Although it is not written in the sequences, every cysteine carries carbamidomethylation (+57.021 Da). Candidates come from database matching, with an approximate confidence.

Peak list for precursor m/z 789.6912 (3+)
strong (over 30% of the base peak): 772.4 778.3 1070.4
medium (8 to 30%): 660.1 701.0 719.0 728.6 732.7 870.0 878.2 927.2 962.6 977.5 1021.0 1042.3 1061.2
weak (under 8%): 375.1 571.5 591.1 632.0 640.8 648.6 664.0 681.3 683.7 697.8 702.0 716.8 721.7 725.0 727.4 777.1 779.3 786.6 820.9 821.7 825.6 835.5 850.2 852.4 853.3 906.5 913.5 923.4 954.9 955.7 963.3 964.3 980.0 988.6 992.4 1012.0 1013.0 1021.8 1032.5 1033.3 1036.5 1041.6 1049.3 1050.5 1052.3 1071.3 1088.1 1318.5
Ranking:
* NNGGTANS(+79.97)PRPNALANS(+79.97)PVSLR, 98%
Modified residues: phosphorylation on S8 and phosphorylation on S17
Molecular formula: C90H153N33O38P2
Monoisotopic mass: 2366.0530 Da
Precursor mass error: -0.5 ppm
Observed mass: 2366.052 Da
Fragment annotation: 375.1 -> y3+ | 571.5 -> y5+ | 852.4 -> y7+ | 923.4 -> y8+ | 1036.5 -> y9+ | 1318.5 -> y12+ | 660.1 -> y12++ | 786.6 -> y14++ | 870.0 -> y15++ | 927.2 -> y16++ | 962.6 -> y17++ | 1013.0 -> y18++ | 1041.6 -> y19++ | 1070.4 -> y20++ | 1049.3 -> b10+ | 820.9 -> y15-H3PO4++ | 878.2 -> y16-H3PO4++ | 913.5 -> y17-H3PO4++ | 1021.0 -> y20-H3PO4++ | 1061.2 -> y20-H2O++ | 778.3 -> b8-H2O+ | 850.2 -> b17-H3PO4++ | 853.3 -> y7+ M+1

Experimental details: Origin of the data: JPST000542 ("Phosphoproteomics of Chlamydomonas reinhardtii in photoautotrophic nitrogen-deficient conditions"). Recorded for this sample: organism: Chlamydomonas reinhardtii; material: cells; genotype: tar1-1 mutant; medium: photoautotrophic, nitrogen-deficient, air with 5% CO2. Peptides were generated by digestion with trypsin. Measurements were performed with LTQ Orbitrap as the instrument. Fragment tolerance: 0.5 m/z.